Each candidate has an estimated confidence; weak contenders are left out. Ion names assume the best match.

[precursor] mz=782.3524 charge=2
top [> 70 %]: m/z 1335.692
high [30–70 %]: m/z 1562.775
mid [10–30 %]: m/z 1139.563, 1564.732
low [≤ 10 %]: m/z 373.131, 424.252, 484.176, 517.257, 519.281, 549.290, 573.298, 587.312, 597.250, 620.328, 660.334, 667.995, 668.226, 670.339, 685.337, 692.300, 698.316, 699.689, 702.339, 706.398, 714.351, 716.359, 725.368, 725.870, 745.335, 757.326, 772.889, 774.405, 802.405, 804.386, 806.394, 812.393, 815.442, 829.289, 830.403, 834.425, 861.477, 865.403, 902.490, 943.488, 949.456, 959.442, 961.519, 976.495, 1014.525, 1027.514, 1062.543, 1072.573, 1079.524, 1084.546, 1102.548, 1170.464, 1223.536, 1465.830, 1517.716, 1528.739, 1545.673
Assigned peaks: 834.425 is y7 | 949.456 is y8 +D | 1062.543 is y9 +L | 373.131 is b4 | 484.176 is b5-H2O | 597.250 is b6-H2O
Match: EGADELDEWATLSK, probability 90%
Molecular formula: C67H102N16O27; Theoretical neutral mass: 1562.7100 Da; Explained intensity: 6%; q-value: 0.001; Protein match: Uncharacterized protein (PDIGIT_LOCUS8169, A0A9W4XVW0); Location: 1527-1540; Taxon: Periconia digitata; Neutral mass: 1562.690 Da; Residues the ladder does not order: E1-D4, E8-K14

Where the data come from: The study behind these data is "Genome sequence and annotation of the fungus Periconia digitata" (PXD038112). The origin of the sample is Periconia digitata. Sample details: strain: Y3 (CNCM I-4278); material: mycelium. Digestion protease: trypsin. Instrument for these spectra: timsTOF Pro.